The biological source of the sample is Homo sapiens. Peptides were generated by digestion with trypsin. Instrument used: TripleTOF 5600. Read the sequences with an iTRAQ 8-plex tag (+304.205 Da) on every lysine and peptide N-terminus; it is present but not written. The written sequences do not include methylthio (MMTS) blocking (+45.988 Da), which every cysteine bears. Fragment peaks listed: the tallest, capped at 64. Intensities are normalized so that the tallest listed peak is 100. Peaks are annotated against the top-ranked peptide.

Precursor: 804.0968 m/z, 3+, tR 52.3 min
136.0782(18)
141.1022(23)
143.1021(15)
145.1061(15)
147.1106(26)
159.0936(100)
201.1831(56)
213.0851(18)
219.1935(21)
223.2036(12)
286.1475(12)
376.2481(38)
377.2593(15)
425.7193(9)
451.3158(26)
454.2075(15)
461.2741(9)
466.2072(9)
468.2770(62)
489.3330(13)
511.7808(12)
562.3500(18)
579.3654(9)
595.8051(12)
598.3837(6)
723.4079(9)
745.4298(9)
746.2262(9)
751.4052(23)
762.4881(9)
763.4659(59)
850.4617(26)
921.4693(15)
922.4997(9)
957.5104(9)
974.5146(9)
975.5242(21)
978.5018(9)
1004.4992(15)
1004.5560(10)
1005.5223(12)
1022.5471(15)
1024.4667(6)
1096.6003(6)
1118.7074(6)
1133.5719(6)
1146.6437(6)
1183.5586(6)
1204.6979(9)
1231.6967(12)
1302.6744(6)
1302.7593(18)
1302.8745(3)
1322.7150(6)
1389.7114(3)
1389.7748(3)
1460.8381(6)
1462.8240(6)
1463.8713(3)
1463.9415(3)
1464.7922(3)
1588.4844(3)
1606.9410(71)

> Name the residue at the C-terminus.
K = lysine.

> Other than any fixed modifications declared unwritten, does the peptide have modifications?
No, there is none to report.

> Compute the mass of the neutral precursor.
2409.269 Da, the result of (m/z minus 1.00728) times 3.

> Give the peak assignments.
* 136.08 = imm Y
* 159.09 = imm W
* 451.32 = y1
* 468.28 = b1
* 562.35 = y2-NH3
* 579.37 = y2
* 751.41 = b4
* 763.47 = y4
* 850.46 = b5
* 975.52 = y6
* 1022.55 = b7

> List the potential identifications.
1) YPDAVATWLNPDPSQK (confidence 99%)